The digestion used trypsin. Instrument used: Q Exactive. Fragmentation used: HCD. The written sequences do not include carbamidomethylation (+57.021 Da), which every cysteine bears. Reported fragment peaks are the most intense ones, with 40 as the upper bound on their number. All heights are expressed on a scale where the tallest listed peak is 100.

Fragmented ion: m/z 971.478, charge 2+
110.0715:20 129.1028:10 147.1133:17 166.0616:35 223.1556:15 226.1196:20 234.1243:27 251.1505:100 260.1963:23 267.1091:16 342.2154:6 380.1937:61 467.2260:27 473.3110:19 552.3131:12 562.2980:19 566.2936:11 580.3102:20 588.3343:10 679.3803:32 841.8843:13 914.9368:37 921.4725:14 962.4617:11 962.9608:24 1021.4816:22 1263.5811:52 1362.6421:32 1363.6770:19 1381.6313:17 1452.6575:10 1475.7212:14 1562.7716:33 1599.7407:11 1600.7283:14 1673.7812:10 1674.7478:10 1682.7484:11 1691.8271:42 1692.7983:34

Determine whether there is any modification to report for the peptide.
No reportable modification.

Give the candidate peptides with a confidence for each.
IHESLVNQSCWDNVLK
Match confidence: 0.99

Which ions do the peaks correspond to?
imm. H 110.0715 | y1-H2O 129.1028 | y1 147.1133 | a2 223.1556 | b2 251.1505 | y2 260.1963 | int(HE) 267.1091 | b3 380.1937 | b4 467.2260 | y4 473.3110 | a5 552.3131 | b5-H2O 562.2980 | b5 580.3102 | y5 588.3343 | b6 679.3803 | b14(2+) 841.8843 | y15(2+) 914.9368 | b8 921.4725 | precursor-H2O(2+) 962.4617 | precursor-NH3(2+) 962.9608 | y8 1021.4816 | y10 1263.5811 | y11 1362.6421 | y12 1475.7212 | y13 1562.7716 | y14-H2O 1673.7812 | b14 1682.7484 | y14 1691.8271

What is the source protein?
COMM domain-containing protein 1 (COMMD1, A0A8V0YX63, Gallus gallus), residues 167 to 182.

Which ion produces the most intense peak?
At m/z 251.1505 the ion is b2, which denotes the first 2 residues (IH), charge 1+.

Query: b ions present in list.
b2, b3, b4, b5, b6, b8 and b14.

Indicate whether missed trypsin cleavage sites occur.
Zero missed sites.